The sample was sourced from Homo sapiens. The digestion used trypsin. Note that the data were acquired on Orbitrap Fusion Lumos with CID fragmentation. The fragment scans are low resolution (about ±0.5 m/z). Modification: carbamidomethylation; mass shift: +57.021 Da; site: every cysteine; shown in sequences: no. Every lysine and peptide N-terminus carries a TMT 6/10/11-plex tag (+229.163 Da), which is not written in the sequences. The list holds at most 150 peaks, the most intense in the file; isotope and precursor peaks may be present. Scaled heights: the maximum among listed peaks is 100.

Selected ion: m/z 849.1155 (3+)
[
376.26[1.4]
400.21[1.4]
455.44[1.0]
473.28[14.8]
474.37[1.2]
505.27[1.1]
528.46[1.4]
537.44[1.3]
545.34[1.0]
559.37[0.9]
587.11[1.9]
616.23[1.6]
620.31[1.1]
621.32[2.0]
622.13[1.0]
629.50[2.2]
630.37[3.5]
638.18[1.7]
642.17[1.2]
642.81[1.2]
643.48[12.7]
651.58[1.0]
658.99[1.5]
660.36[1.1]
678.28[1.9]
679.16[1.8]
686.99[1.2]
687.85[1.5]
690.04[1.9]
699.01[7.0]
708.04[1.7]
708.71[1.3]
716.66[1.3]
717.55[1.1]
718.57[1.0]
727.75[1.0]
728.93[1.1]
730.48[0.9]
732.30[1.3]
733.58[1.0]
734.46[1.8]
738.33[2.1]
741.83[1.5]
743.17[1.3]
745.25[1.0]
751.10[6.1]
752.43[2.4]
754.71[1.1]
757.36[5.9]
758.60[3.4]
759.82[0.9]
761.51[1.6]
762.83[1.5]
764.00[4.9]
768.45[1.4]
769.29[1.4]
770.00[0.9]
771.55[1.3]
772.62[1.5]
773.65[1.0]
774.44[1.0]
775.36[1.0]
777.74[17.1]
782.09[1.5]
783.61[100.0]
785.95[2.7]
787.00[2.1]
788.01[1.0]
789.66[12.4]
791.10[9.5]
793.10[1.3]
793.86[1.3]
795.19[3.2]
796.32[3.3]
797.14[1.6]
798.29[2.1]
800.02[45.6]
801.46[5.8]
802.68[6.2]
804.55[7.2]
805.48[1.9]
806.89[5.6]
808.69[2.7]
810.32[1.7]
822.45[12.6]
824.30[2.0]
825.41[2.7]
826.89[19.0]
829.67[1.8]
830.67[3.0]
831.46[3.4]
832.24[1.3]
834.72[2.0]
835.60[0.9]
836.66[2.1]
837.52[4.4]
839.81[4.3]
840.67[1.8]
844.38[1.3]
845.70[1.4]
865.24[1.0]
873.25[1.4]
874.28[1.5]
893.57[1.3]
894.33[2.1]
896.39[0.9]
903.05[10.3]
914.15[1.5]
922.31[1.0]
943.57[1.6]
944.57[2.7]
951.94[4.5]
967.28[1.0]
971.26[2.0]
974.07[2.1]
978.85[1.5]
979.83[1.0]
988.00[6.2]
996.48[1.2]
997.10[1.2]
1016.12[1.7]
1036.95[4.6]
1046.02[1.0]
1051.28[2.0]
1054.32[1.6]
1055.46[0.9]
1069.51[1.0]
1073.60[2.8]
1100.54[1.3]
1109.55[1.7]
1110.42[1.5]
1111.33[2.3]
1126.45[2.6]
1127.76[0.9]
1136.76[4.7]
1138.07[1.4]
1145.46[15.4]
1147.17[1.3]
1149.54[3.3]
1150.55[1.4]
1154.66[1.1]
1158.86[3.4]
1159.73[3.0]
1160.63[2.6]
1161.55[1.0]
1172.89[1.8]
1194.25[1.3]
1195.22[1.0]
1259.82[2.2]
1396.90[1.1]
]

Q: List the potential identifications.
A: GIQDNS(+79.97)PQHSVENKPK
Confidence: 99%
Alternatives: none close

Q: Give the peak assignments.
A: 473.28 [y2] | 474.37 [y2 isotope] | 630.37 [y7++] | 643.48 [b4] | 699.01 [y8++] | 752.43 [b12-H3PO4++] | 757.36 [b5] | 801.46 [b12++] | 830.67 [y3] | 903.05 [y12-H3PO4++] | 944.57 [y4] | 951.94 [y12++] | 988.00 [b14-H3PO4++] | 1149.54 [b8] | 1150.55 [b8 isotope] | 1259.82 [y7]

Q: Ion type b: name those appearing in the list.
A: b4, b5, b8 and b12.

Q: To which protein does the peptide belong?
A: Coiled-coil domain-containing protein 138 (CCDC138, Q96M89), residues 464 to 479.